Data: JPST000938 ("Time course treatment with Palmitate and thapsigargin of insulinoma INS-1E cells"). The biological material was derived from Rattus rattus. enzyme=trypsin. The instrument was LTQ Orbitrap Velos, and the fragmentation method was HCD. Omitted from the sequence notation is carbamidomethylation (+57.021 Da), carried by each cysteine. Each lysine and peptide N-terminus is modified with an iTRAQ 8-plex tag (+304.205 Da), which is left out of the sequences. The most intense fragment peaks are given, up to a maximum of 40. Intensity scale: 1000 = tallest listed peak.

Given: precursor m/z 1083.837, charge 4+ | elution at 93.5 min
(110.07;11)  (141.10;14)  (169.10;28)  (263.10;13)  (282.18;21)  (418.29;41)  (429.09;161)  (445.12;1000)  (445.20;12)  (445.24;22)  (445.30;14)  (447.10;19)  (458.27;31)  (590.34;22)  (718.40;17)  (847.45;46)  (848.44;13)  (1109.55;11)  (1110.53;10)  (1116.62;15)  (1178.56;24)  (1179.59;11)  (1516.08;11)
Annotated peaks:
  458.27 y4
  1116.62 y10
  418.29 b1 +I
  590.34 b3 +GD
  718.40 b4 +Q
  847.45 b5 +E
  1109.55 b7 +FD
  1178.56 b8-H2O
  110.07 immonium H
  848.44 b5 iso1
Top hit: IGDQEFDSLPALLEFYKIHYLDTTTLIEPVSR
Chance of being right: 60%